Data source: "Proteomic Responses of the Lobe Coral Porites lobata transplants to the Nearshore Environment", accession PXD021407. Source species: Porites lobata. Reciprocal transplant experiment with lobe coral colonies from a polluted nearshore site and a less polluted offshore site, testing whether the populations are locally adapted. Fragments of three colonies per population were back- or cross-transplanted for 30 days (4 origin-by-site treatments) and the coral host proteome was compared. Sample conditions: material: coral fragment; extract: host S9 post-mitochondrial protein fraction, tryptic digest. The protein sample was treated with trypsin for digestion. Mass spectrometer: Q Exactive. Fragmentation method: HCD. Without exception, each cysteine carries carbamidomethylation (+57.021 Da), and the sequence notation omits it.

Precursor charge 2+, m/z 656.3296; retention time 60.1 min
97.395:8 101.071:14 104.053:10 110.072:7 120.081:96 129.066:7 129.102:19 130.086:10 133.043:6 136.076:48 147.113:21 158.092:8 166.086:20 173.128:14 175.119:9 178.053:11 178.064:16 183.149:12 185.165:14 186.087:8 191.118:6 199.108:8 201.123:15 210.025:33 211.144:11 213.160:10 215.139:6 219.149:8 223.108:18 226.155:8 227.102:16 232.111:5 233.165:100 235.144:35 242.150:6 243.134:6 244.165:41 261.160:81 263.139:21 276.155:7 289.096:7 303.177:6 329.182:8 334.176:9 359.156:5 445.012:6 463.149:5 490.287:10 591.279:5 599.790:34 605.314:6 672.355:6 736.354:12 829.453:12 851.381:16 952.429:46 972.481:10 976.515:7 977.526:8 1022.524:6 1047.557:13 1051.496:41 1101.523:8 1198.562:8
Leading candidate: LFVTDMDTIEK, 99%
Elemental formula: C58H94N12O20S
Calculated mass: 1310.6428 Da
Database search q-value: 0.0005
Protein match: E1 ubiquitin-activating enzyme (PLOB_00023557, A0ABN8NMJ7)
Residues: 198-208
Neutral mass: 1310.645 Da
Stretches of unproven order: T8-I9
What each peak is: y1+ 147.11; y2+ 276.16; y4+ 490.29; y5+ 605.31; y6+ 736.35; y7+ 851.38; y8+ 952.43; y9+ 1051.50; y10+ 1198.56; y10++ 599.79; b2+ 261.16; y1-H2O+ 129.10; y1-NH3+ 130.09; y10-NH3++ 591.28; a2+ 233.17; int. VT-CO 173.13; int. VT 201.12; int. TI 215.14; int. IE 243.13; int. TDMD 463.15; Imm-M 104.05; Imm-F 120.08